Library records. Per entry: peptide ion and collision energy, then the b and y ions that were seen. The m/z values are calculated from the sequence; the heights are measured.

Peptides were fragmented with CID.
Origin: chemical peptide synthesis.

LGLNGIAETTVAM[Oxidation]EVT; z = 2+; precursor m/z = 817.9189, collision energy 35
mass: 284.197 relInt: 0.01 annotation: b3
mass: 348.177 relInt: 0.19 annotation: y3
mass: 398.240 relInt: 0.05 annotation: b4
mass: 455.261 relInt: 0.03 annotation: b5
mass: 495.212 relInt: 0.06 annotation: y4
mass: 566.249 relInt: 0.33 annotation: y5
mass: 568.345 relInt: 0.34 annotation: b6
mass: 639.382 relInt: 0.22 annotation: b7
mass: 665.317 relInt: 0.13 annotation: y6
mass: 766.365 relInt: 0.28 annotation: y7
mass: 768.425 relInt: 0.69 annotation: b8
mass: 867.413 relInt: 0.29 annotation: y8
mass: 869.473 relInt: 0.20 annotation: b9
mass: 970.520 relInt: 0.26 annotation: b10
mass: 996.455 relInt: 0.16 annotation: y9
mass: 1067.493 relInt: 0.41 annotation: y10
mass: 1069.589 relInt: 1.00 annotation: b11
mass: 1140.626 relInt: 0.37 annotation: b12
mass: 1180.577 relInt: 0.03 annotation: y11
mass: 1287.661 relInt: 0.16 annotation: b13
mass: 1351.641 relInt: 0.01 annotation: y13
mass: 1416.704 relInt: 0.54 annotation: b14
mass: 1521.746 relInt: 0.02 annotation: y15

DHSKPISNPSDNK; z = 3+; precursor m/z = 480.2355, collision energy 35
mass: 147.113 relInt: 0.01 annotation: y1
mass: 253.093 relInt: 0.22 annotation: b2
mass: 261.156 relInt: 0.53 annotation: y2
mass: 280.637 relInt: 0.07 annotation: y5²⁺
mass: 283.140 relInt: 0.01 annotation: b5²⁺
mass: 337.659 relInt: 0.02 annotation: y6²⁺
mass: 339.682 relInt: 0.05 annotation: b6²⁺
mass: 340.125 relInt: 0.05 annotation: b3
mass: 376.183 relInt: 0.01 annotation: y3
mass: 381.175 relInt: 0.01 annotation: y7²⁺
mass: 383.198 relInt: 0.03 annotation: b7²⁺
mass: 440.220 relInt: 0.05 annotation: b8²⁺
mass: 463.215 relInt: 0.17 annotation: y4
mass: 468.220 relInt: 0.58 annotation: b4
mass: 486.243 relInt: 0.03 annotation: y9²⁺
mass: 488.746 relInt: 0.01 annotation: b9²⁺
mass: 532.262 relInt: 0.07 annotation: b10²⁺
mass: 550.291 relInt: 0.06 annotation: y10²⁺
mass: 560.267 relInt: 0.39 annotation: y5
mass: 565.273 relInt: 0.01 annotation: b5
mass: 589.775 relInt: 1.00 annotation: b11²⁺
mass: 593.807 relInt: 0.47 annotation: y11²⁺
mass: 646.797 relInt: 0.08 annotation: b12²⁺
mass: 662.336 relInt: 0.01 annotation: y12²⁺
mass: 674.310 relInt: 0.04 annotation: y6
mass: 678.357 relInt: 0.03 annotation: b6
mass: 761.342 relInt: 0.06 annotation: y7
mass: 765.389 relInt: 0.03 annotation: b7
mass: 874.427 relInt: 0.01 annotation: y8
mass: 879.432 relInt: 0.05 annotation: b8
mass: 971.479 relInt: 0.06 annotation: y9
mass: 1063.517 relInt: 0.01 annotation: b10

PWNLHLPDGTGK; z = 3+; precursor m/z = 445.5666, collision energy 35
mass: 147.113 relInt: 0.01 annotation: y1
mass: 204.134 relInt: 0.01 annotation: y2
mass: 239.119 relInt: 0.01 annotation: y5²⁺
mass: 284.139 relInt: 0.05 annotation: b2
mass: 287.645 relInt: 0.24 annotation: y6²⁺
mass: 305.182 relInt: 0.01 annotation: y3
mass: 324.666 relInt: 0.79 annotation: b5²⁺
mass: 344.187 relInt: 0.12 annotation: y7²⁺
mass: 362.203 relInt: 0.08 annotation: y4
mass: 381.208 relInt: 0.77 annotation: b6²⁺
mass: 398.182 relInt: 0.02 annotation: b3
mass: 412.717 relInt: 0.05 annotation: y8²⁺
mass: 469.259 relInt: 0.02 annotation: y9²⁺
mass: 477.230 relInt: 0.03 annotation: y5
mass: 487.248 relInt: 0.08 annotation: b8²⁺
mass: 511.266 relInt: 0.06 annotation: b4
mass: 515.759 relInt: 0.01 annotation: b9²⁺
mass: 526.280 relInt: 0.19 annotation: y10²⁺
mass: 574.283 relInt: 1.00 annotation: y6
mass: 594.793 relInt: 0.02 annotation: b11²⁺
mass: 619.320 relInt: 0.27 annotation: y11²⁺
mass: 648.325 relInt: 0.31 annotation: b5
mass: 687.367 relInt: 0.12 annotation: y7
mass: 761.409 relInt: 0.07 annotation: b6
mass: 824.426 relInt: 0.01 annotation: y8
mass: 937.510 relInt: 0.01 annotation: y9
mass: 973.489 relInt: 0.01 annotation: b8
mass: 1030.510 relInt: 0.01 annotation: b9
mass: 1051.553 relInt: 0.01 annotation: y10